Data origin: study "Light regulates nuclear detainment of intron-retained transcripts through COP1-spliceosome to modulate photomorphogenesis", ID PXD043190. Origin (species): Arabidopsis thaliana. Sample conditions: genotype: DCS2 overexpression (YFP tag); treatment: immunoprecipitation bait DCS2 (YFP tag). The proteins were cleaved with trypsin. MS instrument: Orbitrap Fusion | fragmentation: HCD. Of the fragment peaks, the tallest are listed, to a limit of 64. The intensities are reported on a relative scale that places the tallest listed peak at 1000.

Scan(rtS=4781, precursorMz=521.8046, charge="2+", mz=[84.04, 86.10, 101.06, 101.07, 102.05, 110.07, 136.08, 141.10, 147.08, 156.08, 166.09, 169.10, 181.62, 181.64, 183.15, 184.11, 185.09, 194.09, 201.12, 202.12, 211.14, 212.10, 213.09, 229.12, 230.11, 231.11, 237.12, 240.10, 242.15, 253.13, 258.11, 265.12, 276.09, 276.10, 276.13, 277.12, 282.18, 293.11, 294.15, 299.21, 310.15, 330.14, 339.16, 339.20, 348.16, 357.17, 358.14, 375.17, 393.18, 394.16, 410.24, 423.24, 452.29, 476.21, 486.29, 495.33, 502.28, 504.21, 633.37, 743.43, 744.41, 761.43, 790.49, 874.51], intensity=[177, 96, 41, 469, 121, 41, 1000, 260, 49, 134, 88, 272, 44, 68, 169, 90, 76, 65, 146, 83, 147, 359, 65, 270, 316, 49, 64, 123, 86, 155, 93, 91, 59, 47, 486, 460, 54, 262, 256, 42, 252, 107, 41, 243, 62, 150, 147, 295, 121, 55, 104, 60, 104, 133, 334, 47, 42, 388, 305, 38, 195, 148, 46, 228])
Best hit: APLQLPIGPH
Certainty: 0.99
Runners-up: none
Modifications: none
Theoretical neutral mass: 1041.5971 Da
Explained intensity: 35%
Bonds covered: 8 of 9
Residues the ladder does not order: L5-P6
Annotation:
ion	m/z
imm Q-NH3	84.04
imm L/I	86.10
imm Q	101.07
imm H	110.07
a2	141.10
y1	156.08
b2	169.10
y2	253.13
b3	282.18
y3	310.15
internal PLQ	339.20
b4	410.24
y4	423.24
internal PLQL	452.29
y9++	486.29
y6	633.37
y7-NH3	744.41
y7	761.43
b8	790.49
y8	874.51